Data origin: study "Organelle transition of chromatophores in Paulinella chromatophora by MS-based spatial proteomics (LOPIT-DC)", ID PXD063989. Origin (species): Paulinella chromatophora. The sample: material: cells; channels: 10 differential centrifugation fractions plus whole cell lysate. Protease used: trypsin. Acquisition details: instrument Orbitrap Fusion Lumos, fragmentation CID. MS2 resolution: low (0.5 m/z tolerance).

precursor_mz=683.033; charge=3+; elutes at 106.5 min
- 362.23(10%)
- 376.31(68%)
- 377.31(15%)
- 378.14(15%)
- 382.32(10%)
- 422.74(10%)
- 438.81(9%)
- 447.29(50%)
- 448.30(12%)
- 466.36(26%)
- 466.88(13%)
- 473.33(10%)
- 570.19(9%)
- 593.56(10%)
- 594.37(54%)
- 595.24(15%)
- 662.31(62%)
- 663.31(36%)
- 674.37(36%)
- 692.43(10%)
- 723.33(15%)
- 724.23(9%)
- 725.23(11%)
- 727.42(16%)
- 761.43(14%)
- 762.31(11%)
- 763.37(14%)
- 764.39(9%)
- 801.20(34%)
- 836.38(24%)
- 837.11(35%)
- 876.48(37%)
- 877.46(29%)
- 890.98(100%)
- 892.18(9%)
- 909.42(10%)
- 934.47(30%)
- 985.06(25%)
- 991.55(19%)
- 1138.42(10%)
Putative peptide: (+229.16)-LSYVALDFDAEM(+15.99)AK(+229.16) - tentative, 50%; alternatively (+229.16)-LSYVAIDFDAEM(+15.99)AK(+229.16) - tentative, 50%
I/L variants: identical fragment masses.
Marked peaks under the best match: 376.31 [y1], 447.29 [y2], 594.37 [y3], 723.33 [y4], 362.23 [y4²⁺], 909.42 [y6], 692.43 [b4], 763.37 [b5], 382.32 [b5²⁺], 876.48 [b6], 991.55 [b7], 727.42 [b11²⁺], 801.20 [b12²⁺], 836.38 [b13²⁺], 674.37 [b4-H2O], 377.31 [y1 isotope], 448.30 [y2 isotope], 595.24 [y3 isotope], 764.39 [b5 isotope]